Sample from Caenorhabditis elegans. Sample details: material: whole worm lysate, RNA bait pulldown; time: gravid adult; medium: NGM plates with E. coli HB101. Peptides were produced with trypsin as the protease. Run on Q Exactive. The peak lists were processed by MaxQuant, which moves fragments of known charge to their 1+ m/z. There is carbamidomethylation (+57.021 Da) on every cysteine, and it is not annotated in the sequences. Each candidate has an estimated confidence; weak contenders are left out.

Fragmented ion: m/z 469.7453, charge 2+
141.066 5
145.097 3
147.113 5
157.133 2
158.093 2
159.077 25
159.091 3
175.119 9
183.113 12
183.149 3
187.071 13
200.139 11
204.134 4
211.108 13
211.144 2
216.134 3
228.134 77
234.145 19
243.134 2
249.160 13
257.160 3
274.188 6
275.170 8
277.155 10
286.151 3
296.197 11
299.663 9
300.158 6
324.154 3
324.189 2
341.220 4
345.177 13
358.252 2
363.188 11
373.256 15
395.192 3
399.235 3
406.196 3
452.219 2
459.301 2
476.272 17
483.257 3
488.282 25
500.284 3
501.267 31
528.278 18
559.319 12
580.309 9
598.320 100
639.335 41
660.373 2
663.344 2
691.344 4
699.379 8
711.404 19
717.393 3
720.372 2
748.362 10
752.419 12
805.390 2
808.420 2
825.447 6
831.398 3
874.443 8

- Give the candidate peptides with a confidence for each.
  #1 DAIYIESK	almost certain

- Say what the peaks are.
  147.113 y1
159.077 a2
187.071 b2
216.134 y2-H2O
234.145 y2
300.158 b3
345.177 y3-H2O
363.188 y3
406.196 internal YIE
476.272 y4
639.335 y5
752.419 y6

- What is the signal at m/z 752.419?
  At m/z 752.419 the ion is y6, which denotes the last 6 residues (IYIESK), charge 1+.

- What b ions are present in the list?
  b2 and b3.

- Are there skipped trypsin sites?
  Count: 0.